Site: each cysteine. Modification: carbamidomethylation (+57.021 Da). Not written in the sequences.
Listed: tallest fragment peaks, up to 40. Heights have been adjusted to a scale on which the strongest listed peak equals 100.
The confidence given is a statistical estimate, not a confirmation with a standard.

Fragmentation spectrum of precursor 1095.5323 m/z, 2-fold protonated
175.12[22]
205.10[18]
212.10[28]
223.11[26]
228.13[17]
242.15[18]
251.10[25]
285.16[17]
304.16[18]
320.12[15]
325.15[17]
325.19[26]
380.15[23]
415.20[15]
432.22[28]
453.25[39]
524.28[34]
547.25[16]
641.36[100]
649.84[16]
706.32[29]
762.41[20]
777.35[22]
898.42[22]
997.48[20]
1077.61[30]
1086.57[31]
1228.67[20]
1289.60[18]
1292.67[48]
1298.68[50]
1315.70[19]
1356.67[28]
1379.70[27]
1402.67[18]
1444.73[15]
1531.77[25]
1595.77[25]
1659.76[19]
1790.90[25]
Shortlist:
  FGVQVTDSPYVVASM[+15.9949]GIM[+15.9949]TR - fairly high
PTMs: oxidation on M15 and oxidation on M18; Explained intensity: 30%; Bonds covered: 8 of 19; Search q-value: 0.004; Source protein: phosphoenolpyruvate carboxykinase (GTP) (pck2, Q6P3H6); Species: Danio rerio; Measured neutral mass: 2189.050 Da
Explained peaks:
175.12	y1
205.10	b2
285.16	internal GVQ
304.16	b3
415.20	b4-NH3
432.22	b4
898.42	y8
997.48	y9
1292.67	b12
1356.67	y12
1379.70	y13-CH4SO
1595.77	y15-CH4SO
1659.76	y15

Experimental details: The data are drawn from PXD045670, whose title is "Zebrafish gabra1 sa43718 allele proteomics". The sample was sourced from Danio rerio. Conditions of this sample: material: whole brain homogenate. Proteolysis was carried out with trypsin. Measured on Q Exactive.